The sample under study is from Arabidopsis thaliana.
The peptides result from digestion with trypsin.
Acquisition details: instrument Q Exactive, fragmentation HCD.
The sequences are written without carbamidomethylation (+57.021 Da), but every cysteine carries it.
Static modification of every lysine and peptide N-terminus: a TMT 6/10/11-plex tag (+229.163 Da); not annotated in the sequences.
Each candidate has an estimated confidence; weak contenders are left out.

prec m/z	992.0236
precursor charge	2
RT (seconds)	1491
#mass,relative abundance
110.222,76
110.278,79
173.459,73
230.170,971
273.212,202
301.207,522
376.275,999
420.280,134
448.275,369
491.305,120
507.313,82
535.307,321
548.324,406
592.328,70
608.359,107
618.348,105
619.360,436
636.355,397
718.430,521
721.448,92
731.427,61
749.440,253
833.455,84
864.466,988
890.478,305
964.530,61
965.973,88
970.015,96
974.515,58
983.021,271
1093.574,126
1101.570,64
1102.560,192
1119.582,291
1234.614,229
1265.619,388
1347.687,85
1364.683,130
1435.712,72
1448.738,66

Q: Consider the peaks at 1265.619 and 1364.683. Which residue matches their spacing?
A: The gap is 99.064, which matches valine (V), residue mass 99.068.

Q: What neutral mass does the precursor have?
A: 1982.033 Da, which is the difference m/z − 1.00728 multiplied by 2.

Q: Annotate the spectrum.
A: y1 376.275 | y2 491.305 | y3 548.324 | y4 619.360 | y5 718.430 | y6 833.455 | y7 890.478 | y9 1119.582 | y10 1234.614 | y11 1347.687 | y12 1448.738 | b1 301.207 | b2 448.275 | b3 535.307 | b4 636.355 | b5 749.440 | b6 864.466 | b8 1093.574 | b10 1265.619 | b11 1364.683 | y9-18 1101.570 | y9-17 1102.560 | b4-18 618.348 | b5-18 731.427 | b7-18 974.515 | a1 273.212 | a2 420.280 | a3 507.313 | a4 608.359 | a5 721.448 | p-18^2 983.021 | cleaved tag 230.170

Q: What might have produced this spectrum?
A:
  AFSTLDQTGDVAGDK (99%)

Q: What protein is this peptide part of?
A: (thale cress) hypothetical protein (AT9943_LOCUS14067, A0A7G2ESL0), residues 222 to 236 (not unique: other genes encoding it, 5).

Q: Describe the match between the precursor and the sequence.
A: The theoretical value, m/z 992.0254, yields a relative error of -1.8 ppm.